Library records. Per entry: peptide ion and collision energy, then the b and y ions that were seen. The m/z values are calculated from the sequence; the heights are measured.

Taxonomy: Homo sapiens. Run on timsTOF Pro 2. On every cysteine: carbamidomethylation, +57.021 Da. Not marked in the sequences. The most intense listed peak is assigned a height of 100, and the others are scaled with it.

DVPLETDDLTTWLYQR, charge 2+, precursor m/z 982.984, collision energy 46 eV
[
m/z:303.178 relInt:60 ann:y2
m/z:312.155 relInt:26 ann:b3
m/z:466.241 relInt:100 ann:y3
m/z:554.282 relInt:48 ann:b5
m/z:579.325 relInt:100 ann:y4
m/z:655.330 relInt:26 ann:b6
m/z:765.404 relInt:53 ann:y5
m/z:770.357 relInt:25 ann:b7
m/z:866.452 relInt:34 ann:y6
m/z:885.384 relInt:31 ann:b8
m/z:967.500 relInt:51 ann:y7
m/z:998.468 relInt:52 ann:b9
m/z:1080.584 relInt:25 ann:y8
m/z:1099.515 relInt:37 ann:b10
m/z:1195.611 relInt:58 ann:y9
m/z:1200.563 relInt:5 ann:b11
m/z:1310.638 relInt:33 ann:y10
m/z:1411.685 relInt:13 ann:y11
m/z:1499.726 relInt:20 ann:b13
m/z:1540.728 relInt:35 ann:y12
m/z:1653.812 relInt:12 ann:y13
]

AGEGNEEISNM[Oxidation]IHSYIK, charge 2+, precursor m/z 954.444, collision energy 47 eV
[
m/z:429.173 relInt:72 ann:b5
m/z:510.292 relInt:89 ann:y4
m/z:558.215 relInt:72 ann:b6
m/z:647.351 relInt:44 ann:y5
m/z:687.258 relInt:57 ann:b7
m/z:760.435 relInt:91 ann:y6
m/z:907.471 relInt:36 ann:y7
m/z:1021.514 relInt:79 ann:y8
m/z:1108.546 relInt:24 ann:y9
m/z:1148.452 relInt:31 ann:b11
m/z:1221.630 relInt:59 ann:y10
m/z:1261.536 relInt:100 ann:b12
m/z:1350.672 relInt:38 ann:y11
m/z:1398.595 relInt:40 ann:b13
m/z:1479.715 relInt:36 ann:y12
m/z:1650.779 relInt:53 ann:y14
]

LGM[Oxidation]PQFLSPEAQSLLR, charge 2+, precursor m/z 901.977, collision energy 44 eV
[
m/z:288.203 relInt:89 ann:y2
m/z:318.148 relInt:27 ann:b3
m/z:401.287 relInt:37 ann:y3
m/z:415.201 relInt:73 ann:b4
m/z:488.319 relInt:60 ann:y4
m/z:543.260 relInt:37 ann:b5
m/z:616.378 relInt:91 ann:y5
m/z:687.415 relInt:47 ann:y6
m/z:690.328 relInt:73 ann:b6
m/z:803.412 relInt:100 ann:b7
m/z:816.457 relInt:49 ann:y7
m/z:890.444 relInt:76 ann:b8
m/z:913.510 relInt:97 ann:y8
m/z:1000.542 relInt:96 ann:y9
m/z:1113.626 relInt:74 ann:y10
m/z:1116.539 relInt:45 ann:b10
m/z:1187.577 relInt:63 ann:b11
m/z:1260.695 relInt:23 ann:y11
m/z:1388.753 relInt:57 ann:y12
m/z:1485.806 relInt:58 ann:y13
]